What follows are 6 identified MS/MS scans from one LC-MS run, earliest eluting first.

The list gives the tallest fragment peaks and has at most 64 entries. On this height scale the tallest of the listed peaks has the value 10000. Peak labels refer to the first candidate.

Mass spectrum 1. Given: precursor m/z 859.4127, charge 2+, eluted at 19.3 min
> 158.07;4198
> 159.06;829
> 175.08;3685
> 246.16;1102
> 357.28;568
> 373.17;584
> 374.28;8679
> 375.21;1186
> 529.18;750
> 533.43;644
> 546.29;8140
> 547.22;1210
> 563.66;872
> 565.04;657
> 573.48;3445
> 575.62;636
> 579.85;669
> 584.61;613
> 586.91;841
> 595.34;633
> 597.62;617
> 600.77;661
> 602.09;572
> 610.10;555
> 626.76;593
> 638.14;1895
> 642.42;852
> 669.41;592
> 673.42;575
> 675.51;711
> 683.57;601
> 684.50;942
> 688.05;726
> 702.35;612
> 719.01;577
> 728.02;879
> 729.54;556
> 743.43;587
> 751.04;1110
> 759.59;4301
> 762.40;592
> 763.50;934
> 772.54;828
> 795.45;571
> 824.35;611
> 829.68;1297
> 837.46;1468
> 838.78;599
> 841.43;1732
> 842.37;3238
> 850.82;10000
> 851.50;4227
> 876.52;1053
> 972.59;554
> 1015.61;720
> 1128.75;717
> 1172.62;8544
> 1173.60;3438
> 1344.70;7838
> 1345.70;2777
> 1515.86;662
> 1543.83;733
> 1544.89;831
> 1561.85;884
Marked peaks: y1 175.08, y2 246.16, y3 374.28, y5 546.29, y7 762.40, y8 876.52, y11^2+ 638.14, y12^2+ 702.35, y13^2+ 759.59, b7 842.37, b10 1172.62, b10^2+ 586.91, b12 1344.70, b14 1543.83, b14^2+ 772.54, y3-NH3 357.28, y9-NH3 1015.61, y10-NH3 1128.75, b6-NH3 669.41, b7-H2O 824.35, b13-H2O^2+ 728.02, b14-H2O^2+ 763.50, a14 1515.86, y10^2+ or b5 573.48, p-H2O^2+ 850.82, y3 iso1 375.21, y5 iso1 547.22, b10 iso1 1173.60, b12 iso1 1345.70, b14 iso1 1544.89
Match: AENEELRNTDGDKAR
Confidence: 0.99
Mods: none | Monoisotopic mass: 1716.8027 Da | Error: +4.7 ppm

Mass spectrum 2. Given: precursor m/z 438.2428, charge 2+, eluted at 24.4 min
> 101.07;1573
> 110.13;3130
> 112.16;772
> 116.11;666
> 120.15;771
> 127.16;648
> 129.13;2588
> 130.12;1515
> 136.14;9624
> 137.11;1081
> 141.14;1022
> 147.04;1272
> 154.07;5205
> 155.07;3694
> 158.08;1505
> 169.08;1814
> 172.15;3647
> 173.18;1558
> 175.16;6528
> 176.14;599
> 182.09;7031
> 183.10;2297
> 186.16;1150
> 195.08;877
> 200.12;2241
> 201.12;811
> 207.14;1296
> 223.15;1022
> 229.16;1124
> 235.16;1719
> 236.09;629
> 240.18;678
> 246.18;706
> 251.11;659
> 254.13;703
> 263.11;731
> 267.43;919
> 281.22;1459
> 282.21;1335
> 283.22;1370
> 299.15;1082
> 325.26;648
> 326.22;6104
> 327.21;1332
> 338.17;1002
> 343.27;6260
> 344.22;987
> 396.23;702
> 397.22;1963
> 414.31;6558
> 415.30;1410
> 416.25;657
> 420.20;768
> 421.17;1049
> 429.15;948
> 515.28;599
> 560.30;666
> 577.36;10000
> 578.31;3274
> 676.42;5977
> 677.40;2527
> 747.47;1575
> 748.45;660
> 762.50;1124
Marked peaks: y1 175.16, y2 246.18, y3 343.27, y4 414.31, y5 577.36, y6 676.42, y7 747.47, b2 200.12, b3 299.15, y2-NH3 229.16, y3-H2O 325.26, y3-NH3 326.22, y4-H2O 396.23, y4-NH3 397.22, y5-NH3 560.30, b2-H2O 182.09, b3-H2O 281.22, b5-H2O 515.28, a1 101.07, a2 172.15, p-H2O^2+ 429.15, immonium Y 136.14, y4 iso1 415.30, y5 iso1 578.31, y6 iso1 677.40, y7 iso1 748.45
Match: QAVYAPAR
Confidence: 0.99
Mods: none | Monoisotopic mass: 874.4661 Da | Error: +5.6 ppm

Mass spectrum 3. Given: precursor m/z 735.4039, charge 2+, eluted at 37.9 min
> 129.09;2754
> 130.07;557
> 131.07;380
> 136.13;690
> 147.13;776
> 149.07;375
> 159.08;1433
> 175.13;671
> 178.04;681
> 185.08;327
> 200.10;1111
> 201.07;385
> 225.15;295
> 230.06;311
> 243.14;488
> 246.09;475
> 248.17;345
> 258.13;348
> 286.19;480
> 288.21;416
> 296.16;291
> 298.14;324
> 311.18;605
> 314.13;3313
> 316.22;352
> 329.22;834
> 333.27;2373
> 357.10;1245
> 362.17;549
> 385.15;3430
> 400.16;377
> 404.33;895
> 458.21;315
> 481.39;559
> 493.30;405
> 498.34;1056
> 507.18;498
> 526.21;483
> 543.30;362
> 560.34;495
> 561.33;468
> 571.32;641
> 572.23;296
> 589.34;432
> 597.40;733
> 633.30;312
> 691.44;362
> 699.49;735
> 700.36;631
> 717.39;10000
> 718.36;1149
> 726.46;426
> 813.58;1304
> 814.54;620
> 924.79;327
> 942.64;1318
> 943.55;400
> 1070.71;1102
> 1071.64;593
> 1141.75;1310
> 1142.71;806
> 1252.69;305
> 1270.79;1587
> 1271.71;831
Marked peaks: y1 175.13, y2 288.21, y4 498.34, y5 597.40, y7 813.58, y8 942.64, y9 1070.71, y10 1141.75, y11 1270.79, b2 200.10, b3 329.22, b4 400.16, y4-NH3 481.39, y11-H2O 1252.69, b3-H2O 311.18, y7 iso1 814.54, y8 iso1 943.55, y9 iso1 1071.64, y10 iso1 1142.71, y11 iso1 1271.71
Match: AKEAQESEVPLLR
Confidence: 0.99
Mods: none | Monoisotopic mass: 1468.7886 Da | Error: +3.2 ppm

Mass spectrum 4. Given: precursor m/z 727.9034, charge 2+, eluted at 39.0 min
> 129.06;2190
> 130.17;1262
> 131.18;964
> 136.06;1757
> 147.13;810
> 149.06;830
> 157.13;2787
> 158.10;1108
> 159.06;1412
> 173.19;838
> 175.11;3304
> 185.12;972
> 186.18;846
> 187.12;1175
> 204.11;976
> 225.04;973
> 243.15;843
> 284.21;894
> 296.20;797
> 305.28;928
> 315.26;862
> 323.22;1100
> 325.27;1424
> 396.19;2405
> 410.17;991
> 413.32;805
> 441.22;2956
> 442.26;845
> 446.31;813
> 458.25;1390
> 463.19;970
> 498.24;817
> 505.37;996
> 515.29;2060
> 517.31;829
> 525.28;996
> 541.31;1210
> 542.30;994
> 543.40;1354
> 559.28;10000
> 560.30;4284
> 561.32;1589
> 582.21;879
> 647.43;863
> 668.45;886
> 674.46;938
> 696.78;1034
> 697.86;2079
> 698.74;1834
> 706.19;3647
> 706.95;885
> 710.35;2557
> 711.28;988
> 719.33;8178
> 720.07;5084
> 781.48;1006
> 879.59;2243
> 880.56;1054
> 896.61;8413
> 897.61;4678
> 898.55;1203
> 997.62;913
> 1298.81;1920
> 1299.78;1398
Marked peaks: y1 175.11, y4 458.25, y5 559.28, y6 674.46, y12 1298.81, b6 668.45, b7 781.48, b8 896.61, b9 997.62, y1-H2O 157.13, y4-NH3 441.22, y5-H2O 541.31, b8-NH3 879.59, a1 129.06, p-H2O^2+ 719.33, y4-NH3 iso1 442.26, y5 iso1 560.30, b8-NH3 iso1 880.56, b8 iso1 897.61, y12 iso1 1299.78
Match: RPTVTLLDTPGER
Confidence: 0.99
Mods: none | Monoisotopic mass: 1453.7889 Da | Error: +2.3 ppm

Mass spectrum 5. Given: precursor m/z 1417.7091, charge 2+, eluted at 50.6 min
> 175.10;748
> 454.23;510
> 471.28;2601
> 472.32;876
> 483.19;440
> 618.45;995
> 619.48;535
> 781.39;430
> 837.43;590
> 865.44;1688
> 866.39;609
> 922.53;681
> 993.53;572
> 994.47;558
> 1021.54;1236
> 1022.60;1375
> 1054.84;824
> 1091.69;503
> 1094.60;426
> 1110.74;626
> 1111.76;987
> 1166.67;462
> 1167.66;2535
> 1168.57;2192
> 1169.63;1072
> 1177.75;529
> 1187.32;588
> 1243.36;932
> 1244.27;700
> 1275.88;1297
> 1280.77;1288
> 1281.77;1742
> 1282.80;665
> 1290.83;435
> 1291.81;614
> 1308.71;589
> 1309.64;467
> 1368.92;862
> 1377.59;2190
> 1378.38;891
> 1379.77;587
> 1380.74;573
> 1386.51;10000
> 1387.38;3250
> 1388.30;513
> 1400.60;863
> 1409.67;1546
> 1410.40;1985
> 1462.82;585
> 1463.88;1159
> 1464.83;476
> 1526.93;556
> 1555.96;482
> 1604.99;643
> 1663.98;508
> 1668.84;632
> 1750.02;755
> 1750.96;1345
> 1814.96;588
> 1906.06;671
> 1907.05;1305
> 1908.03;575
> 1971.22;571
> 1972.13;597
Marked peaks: y1 175.10, y4 471.28, y5 618.45, y6 781.39, y10 1110.74, y11 1167.66, y12 1280.77, y13 1379.77, b8 865.44, b9 922.53, b10 1021.54, b13 1308.71, y4-NH3 454.23, b11-NH3 1091.69, b12-H2O 1177.75, b13-H2O 1290.83, b13-NH3 1291.81, a8 837.43, a10 993.53, p-NH3^2+ 1409.67, y4 iso1 472.32, y5 iso1 619.48, b8 iso1 866.39, y11 iso1 1168.57, b13 iso1 1309.64, y13 iso1 1380.74
Match: VADLSQNHGVSSIM[Oxidation]VIGGSGQYFPQAR
Confidence: 0.90
Mods: oxidation on M14 | Monoisotopic mass: 2833.3817 Da | Error: +7.7 ppm

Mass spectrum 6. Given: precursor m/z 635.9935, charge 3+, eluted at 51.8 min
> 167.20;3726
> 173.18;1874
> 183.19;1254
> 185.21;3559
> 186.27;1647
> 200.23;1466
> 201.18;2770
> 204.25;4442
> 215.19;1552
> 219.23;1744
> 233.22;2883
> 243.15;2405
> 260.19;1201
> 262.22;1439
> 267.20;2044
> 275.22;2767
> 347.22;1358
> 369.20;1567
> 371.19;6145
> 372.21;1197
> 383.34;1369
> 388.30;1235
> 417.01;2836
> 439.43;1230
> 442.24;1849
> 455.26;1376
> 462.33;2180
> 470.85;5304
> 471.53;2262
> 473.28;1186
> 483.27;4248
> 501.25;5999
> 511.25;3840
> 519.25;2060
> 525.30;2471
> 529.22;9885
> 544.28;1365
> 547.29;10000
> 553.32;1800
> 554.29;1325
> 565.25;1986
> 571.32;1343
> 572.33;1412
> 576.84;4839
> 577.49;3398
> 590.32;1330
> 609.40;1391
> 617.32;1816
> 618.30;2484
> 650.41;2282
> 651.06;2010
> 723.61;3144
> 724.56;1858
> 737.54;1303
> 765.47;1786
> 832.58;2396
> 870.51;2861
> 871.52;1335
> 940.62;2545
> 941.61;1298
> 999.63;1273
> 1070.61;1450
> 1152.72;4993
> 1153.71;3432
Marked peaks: y2 204.25, y3 275.22, y4 388.30, y9 940.62, y9^2+ 470.85, y11 1152.72, y11^2+ 576.84, y12^2+ 650.41, y13^3+ 483.27, b2-H2O 243.15, b4-H2O 442.24, b5-NH3 590.32, a2 233.22, b3-H2O or y4-NH3 371.19, b9^2+ or y10-H2O^2+ 519.25, y9 iso1 941.61, y11 iso1 1153.71
Match: EMQAFFPDARPVEIAGK
Confidence: 0.90
Mods: none | Monoisotopic mass: 1904.9455 Da | Error: +6.9 ppm

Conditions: The specimen is from Trypanosoma brucei. Recorded for this sample: strain: procyclic form 29-13; material: mitochondrial extract; extract: streptavidin pulldown of biotinylated proteins; genotype: RESC6-TurboID, RESC14 RNAi. Protease for the digest: trypsin. Which instrument and fragmentation? Orbitrap Fusion Lumos and HCD. Fragment m/z values are accurate only to about 0.5.